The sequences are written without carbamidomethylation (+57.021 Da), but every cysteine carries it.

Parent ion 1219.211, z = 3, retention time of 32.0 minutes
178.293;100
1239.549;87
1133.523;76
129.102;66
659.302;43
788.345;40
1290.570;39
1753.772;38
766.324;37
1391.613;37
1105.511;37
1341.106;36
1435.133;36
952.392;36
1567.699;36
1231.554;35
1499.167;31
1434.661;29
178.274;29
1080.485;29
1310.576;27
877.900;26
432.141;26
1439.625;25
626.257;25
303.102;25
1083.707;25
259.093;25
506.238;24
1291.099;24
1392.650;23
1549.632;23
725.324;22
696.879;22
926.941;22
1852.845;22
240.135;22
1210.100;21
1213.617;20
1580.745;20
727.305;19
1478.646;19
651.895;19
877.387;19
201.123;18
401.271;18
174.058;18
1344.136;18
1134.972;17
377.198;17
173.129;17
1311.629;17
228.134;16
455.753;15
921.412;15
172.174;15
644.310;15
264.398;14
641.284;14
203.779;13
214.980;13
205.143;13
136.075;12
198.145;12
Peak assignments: 1239.549 -> y21^2 | 1133.523 -> y19^2 | 659.302 -> b5 | 788.345 -> b6 | 1753.772 -> y14 | 766.324 -> y6 | 952.392 -> y7 | 1567.699 -> y12 | 1499.167 -> y26^2 | 1434.661 -> y25^2 | 1080.485 -> y8 | 1310.576 -> y10 | 432.141 -> b3 | 1439.625 -> y11 | 626.257 -> internal PDGPCV | 303.102 -> b2 | 259.093 -> internal EE | 506.238 -> y4 | 926.941 -> y15^2 | 1852.845 -> y15 | 877.387 -> y14^2 | 174.058 -> b1 | 377.198 -> y3 | 228.134 -> internal VQ | 641.284 -> b5-H2O
Likeliest peptide: (ac)-MEEKVESTTTPDGPCVVSVQETEKWMEEAMR (0.99)
Modifications: acetylation on the N-terminus | Chemical formula: C152H243N39O57S4 | Monoisotopic mass: 3654.6198 Da | Bond coverage: 17 of 30 | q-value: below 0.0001 | Species: Mus musculus | Stretches of unproven order: K4-V5, S7-T10, P11-D12, G13-V16, S18-V19, T22-E23, M26-E27, A29-R31

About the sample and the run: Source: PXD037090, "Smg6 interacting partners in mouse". Taxonomy: Mus musculus. Sample conditions: material: chromatoid body from testis; genotype: control (Smg6 floxed, Ngn3-Cre negative); extract: DDX4 immunoprecipitation (chromatoid body isolation). Proteins were subjected to digestion with trypsin. MS instrument: LTQ Orbitrap Elite | fragmentation: HCD.